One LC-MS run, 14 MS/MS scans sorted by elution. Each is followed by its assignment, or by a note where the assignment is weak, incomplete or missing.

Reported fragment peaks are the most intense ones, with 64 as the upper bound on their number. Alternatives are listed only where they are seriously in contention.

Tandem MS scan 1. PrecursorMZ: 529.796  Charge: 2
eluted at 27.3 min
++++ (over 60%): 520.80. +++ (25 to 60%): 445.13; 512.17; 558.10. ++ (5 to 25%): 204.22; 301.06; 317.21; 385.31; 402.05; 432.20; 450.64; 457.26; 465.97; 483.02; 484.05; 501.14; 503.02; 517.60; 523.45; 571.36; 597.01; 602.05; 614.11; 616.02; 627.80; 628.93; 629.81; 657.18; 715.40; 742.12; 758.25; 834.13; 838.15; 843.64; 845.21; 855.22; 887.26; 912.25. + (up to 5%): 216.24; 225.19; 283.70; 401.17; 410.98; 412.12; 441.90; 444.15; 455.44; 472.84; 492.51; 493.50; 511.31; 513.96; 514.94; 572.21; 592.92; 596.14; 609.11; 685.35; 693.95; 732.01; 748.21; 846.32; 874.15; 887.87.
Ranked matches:
  TNQLAVLDGK, probability 0.45
  TNTLKPQEK, probability 0.10
  something unlisted, probability 0.45
Explained peaks for the leading candidate:
204.22  y2
216.24  b2
432.20  y4
457.26  b4
511.31  b5-NH3
520.80  prec-H2O++
715.40  y7
843.64  y8
855.22  b8

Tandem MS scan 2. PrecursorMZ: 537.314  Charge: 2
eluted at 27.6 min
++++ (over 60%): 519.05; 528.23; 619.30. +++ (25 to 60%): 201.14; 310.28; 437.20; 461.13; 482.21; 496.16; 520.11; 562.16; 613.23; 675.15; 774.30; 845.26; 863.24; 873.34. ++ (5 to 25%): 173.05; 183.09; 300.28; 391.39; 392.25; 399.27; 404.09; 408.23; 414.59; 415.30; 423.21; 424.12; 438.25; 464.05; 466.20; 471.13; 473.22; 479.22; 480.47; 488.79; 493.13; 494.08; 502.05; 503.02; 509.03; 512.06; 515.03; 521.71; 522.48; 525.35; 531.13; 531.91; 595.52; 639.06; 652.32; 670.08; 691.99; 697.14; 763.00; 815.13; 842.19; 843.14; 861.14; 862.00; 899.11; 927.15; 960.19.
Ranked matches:
  SIVVLTGEQK, probability 0.98
Explained peaks:
173.05  a2
183.09  b2-H2O
201.14  b2
399.27  b4
404.09  y3
437.20  y8++
461.13  y4
512.06  b5
528.23  prec-H2O++
562.16  y5
613.23  b6
652.32  b7-H2O
675.15  y6
774.30  y7
873.34  y8

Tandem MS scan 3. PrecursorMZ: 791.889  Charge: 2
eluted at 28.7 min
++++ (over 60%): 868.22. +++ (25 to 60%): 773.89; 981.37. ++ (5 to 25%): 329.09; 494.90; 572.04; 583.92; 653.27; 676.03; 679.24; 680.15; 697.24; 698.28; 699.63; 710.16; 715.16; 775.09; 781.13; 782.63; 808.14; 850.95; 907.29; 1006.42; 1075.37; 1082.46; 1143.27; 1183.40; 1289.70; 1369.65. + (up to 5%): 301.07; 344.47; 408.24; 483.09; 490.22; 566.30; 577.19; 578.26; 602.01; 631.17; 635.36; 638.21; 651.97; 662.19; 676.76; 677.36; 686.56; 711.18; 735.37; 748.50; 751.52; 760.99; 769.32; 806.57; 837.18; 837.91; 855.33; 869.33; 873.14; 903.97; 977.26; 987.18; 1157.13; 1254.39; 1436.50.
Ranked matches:
  IYYHVVETGSMGAR, probability 0.90
Explained peaks:
572.04  y11++
577.19  b4
578.26  y6
662.19  y7-NH3
676.03  b5
679.24  y7
735.37  y13++
782.63  prec-H2O++
808.14  y8
907.29  y9
987.18  b8-H2O
1006.42  y10
1143.27  y11

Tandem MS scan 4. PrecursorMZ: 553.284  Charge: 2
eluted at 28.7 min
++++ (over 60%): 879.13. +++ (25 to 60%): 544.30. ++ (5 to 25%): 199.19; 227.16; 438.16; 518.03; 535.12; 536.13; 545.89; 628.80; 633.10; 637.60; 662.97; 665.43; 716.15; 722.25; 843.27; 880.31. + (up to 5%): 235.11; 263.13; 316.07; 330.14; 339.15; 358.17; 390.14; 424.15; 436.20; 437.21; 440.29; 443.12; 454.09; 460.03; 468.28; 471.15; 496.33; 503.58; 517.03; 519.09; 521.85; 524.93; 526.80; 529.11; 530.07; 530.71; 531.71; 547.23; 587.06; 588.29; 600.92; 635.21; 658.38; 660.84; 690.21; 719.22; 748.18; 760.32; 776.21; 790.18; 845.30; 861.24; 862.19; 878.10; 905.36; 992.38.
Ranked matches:
  IIYEYYGGK, probability 0.70
  something unlisted, probability 0.30
Explained peaks:
199.19  a2
227.16  b2
390.14  b3
424.15  y4
544.30  prec-H2O++
587.06  y5
716.15  y6
845.30  b6
861.24  y7-H2O
862.19  y7-NH3
879.13  y7
880.31  y7 isotope
992.38  y8

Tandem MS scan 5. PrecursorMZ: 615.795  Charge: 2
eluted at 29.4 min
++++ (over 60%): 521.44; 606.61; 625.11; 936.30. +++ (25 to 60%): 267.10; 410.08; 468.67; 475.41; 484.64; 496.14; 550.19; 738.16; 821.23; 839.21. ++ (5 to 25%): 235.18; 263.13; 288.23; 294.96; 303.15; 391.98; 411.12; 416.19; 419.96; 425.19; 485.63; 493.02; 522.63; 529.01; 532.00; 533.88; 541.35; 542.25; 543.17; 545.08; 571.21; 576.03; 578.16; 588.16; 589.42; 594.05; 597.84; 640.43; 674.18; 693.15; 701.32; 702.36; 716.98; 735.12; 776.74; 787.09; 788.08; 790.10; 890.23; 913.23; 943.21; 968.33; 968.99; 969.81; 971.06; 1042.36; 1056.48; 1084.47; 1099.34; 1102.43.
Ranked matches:
  MYDFEEIRK, probability 0.98
Explained peaks:
267.10  a2
294.96  b2
303.15  y2
391.98  b3-H2O
410.08  b3
411.12  b3 isotope
416.19  y3
468.67  y7++
529.01  a4
545.08  y4
550.19  y8++
606.61  prec-H2O++
674.18  y5
787.09  a6
821.23  y6
936.30  y7
1084.47  b8
1099.34  y8

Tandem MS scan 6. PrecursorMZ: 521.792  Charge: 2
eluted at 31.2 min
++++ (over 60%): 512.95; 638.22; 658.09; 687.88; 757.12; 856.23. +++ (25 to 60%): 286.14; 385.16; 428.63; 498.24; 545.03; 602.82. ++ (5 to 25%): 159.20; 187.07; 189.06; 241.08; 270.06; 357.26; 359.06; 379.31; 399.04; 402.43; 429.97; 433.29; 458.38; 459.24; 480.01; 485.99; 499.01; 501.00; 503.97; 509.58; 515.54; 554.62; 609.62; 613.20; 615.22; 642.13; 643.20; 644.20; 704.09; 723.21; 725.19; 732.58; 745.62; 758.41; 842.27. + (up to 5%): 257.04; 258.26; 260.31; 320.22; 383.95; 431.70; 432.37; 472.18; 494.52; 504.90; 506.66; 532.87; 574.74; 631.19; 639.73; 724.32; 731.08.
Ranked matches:
  SVVVIDPEGK, probability 0.80
  something unlisted, probability 0.20
Explained peaks:
187.07  b2
286.14  b3
379.31  y7++
385.16  b4
428.63  y8++
429.97  y4
480.01  b5-H2O
498.24  b5
512.95  prec-H2O++
545.03  y5
613.20  b6
658.09  y6
757.12  y7
856.23  y8

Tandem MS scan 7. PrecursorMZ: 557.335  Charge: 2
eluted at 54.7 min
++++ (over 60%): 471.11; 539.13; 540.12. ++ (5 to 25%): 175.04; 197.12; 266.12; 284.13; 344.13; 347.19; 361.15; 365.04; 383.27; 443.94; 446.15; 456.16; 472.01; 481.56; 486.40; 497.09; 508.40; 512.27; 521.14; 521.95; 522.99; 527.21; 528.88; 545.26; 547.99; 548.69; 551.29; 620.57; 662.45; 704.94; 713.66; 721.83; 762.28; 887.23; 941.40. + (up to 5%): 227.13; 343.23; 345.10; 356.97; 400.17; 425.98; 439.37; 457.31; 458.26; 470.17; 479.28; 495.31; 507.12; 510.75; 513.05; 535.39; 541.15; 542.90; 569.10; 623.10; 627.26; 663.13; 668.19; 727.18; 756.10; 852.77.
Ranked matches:
  TAPVSLVTIGR, probability 0.65
  something unlisted, probability 0.35
Explained peaks:
175.04  y1
446.15  y4
456.16  b5
457.31  b5 isotope
471.11  y9++
527.21  y5-H2O
545.26  y5
551.29  b6-H2O
668.19  b7
941.40  y9

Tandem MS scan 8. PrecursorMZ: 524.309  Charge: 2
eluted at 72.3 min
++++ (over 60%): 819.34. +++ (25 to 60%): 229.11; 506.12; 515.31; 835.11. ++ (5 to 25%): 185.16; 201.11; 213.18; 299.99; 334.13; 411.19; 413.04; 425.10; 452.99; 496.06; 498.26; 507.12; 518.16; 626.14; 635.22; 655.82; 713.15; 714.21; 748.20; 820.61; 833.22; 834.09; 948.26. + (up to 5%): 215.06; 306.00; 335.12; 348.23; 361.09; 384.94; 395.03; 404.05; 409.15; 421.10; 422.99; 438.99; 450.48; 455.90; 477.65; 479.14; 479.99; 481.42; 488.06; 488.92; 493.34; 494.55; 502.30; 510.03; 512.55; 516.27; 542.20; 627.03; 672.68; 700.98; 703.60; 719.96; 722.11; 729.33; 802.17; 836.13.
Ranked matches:
  VEALEFIVK, probability 0.60
  something unlisted, probability 0.40
Explained peaks:
201.11  a2
229.11  b2 or y2-NH3
299.99  b3
395.03  b4-H2O
413.04  b4
506.12  y4
507.12  y4 isotope
515.31  prec-H2O++
542.20  b5
635.22  y5
748.20  y6
819.34  y7
948.26  y8

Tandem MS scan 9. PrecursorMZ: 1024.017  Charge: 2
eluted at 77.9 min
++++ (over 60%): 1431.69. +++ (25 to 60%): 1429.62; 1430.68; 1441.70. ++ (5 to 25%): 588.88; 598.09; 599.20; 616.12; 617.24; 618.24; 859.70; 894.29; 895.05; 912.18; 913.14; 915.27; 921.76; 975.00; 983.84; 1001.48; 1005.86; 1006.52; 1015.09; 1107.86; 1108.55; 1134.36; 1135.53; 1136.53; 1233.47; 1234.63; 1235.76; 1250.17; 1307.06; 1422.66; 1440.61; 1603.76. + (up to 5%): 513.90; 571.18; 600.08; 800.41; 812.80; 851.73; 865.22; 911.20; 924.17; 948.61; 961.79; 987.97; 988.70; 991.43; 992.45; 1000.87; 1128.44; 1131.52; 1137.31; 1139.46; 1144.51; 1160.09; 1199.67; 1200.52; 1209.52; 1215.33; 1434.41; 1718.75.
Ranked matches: no peptide assigned

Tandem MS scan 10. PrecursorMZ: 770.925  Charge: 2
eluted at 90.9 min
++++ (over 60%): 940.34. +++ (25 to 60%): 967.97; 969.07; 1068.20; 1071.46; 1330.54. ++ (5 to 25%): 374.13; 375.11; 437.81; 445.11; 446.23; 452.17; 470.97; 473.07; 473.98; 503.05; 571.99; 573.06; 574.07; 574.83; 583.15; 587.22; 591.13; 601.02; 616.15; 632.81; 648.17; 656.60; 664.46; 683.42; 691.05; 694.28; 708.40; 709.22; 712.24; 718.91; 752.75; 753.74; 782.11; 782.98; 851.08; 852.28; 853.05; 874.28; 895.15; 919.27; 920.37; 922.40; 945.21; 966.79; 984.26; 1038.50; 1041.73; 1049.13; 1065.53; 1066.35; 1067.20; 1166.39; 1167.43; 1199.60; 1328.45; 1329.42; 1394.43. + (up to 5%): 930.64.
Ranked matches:
  EVLQMPNLIEVQK, probability 0.90
Explained peaks:
374.13  y3
452.17  b4-H2O
503.05  y4
573.06  a5
583.15  b5-H2O
601.02  b5
616.15  y5
656.60  y11++
712.24  y6-NH3
922.40  y8-H2O
940.34  y8
1038.50  b9
1071.46  y9
1167.43  b10
1199.60  y10

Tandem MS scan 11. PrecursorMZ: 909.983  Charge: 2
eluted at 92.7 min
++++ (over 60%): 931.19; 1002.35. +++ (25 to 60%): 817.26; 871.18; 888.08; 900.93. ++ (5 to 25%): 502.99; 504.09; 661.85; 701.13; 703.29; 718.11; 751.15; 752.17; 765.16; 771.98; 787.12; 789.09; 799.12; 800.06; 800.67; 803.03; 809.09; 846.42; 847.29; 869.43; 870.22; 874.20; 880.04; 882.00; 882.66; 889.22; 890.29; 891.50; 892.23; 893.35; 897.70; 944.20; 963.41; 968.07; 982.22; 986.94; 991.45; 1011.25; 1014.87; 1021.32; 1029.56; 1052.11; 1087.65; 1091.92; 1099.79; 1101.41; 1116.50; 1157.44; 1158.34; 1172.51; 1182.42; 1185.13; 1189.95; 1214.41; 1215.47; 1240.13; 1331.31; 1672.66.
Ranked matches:
  NTELFLVAPATADTISR, probability 0.80
  something unlisted, probability 0.20
Explained peaks:
701.13  b6-NH3
718.11  b6
817.26  b7
870.22  b8-H2O
900.93  prec-H2O++
931.19  y9
1002.35  y10
1101.41  y11
1157.44  b11
1158.34  b11 isotope
1214.41  y12

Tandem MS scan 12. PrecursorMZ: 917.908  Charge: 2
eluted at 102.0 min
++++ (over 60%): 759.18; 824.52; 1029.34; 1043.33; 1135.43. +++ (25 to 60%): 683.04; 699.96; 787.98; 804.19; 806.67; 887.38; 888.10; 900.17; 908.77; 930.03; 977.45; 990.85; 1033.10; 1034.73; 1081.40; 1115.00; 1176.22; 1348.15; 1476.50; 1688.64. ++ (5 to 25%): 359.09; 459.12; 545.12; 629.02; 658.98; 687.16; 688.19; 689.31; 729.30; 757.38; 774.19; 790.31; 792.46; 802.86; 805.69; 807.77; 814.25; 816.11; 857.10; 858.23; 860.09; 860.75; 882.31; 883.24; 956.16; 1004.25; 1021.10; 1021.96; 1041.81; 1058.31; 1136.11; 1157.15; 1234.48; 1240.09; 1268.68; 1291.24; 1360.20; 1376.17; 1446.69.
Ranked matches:
  NLMQNVNYNFMGMMK, probability 0.99
Explained peaks:
359.09  b3
459.12  a4
683.04  b6-NH3
804.19  y13++
814.25  b7
858.23  y7
860.75  y14++
908.77  prec-H2O++
977.45  b8
1004.25  y8-NH3
1021.10  y8
1135.43  y9
1234.48  y10
1348.15  y11
1476.50  y12
1688.64  b14

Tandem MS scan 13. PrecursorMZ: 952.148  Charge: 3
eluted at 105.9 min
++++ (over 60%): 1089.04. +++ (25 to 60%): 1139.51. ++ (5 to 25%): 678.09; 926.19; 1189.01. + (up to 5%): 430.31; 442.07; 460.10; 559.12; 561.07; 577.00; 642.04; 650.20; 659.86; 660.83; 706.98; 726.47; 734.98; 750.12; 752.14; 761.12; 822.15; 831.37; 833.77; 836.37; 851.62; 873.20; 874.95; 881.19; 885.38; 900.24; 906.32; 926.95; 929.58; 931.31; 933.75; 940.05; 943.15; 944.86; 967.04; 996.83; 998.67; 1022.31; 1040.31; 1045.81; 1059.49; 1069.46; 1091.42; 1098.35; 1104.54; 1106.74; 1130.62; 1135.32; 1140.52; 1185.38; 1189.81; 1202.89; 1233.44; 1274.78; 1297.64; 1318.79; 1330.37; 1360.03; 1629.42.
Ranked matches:
  AFSGDVTPEVPASILQMHQDVTVVADK, probability 0.90
Explained peaks:
460.10  b5-H2O
726.47  y20+++
926.19  y17++
1089.04  y20++
1139.51  y21++
1189.01  y22++
1318.79  y25++

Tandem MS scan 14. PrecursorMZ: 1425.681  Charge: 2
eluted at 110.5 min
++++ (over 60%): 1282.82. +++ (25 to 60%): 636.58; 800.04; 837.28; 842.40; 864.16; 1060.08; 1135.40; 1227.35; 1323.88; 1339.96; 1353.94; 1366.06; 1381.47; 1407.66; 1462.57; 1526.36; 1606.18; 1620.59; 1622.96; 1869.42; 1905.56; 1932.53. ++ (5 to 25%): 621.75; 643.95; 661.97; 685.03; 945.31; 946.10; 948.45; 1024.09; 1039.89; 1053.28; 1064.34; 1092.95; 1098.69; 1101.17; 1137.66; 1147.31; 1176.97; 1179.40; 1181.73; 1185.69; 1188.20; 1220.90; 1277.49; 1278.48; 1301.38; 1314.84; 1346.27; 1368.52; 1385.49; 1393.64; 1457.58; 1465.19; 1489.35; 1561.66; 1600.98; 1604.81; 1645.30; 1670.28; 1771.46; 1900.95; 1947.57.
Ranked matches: no reliable match

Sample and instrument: Peptides were generated by digestion with trypsin. Mass spectrometer: Orbitrap Fusion Lumos. Fragmentation method: CID. Fragments were measured at unit resolution, so match them within 0.5 m/z.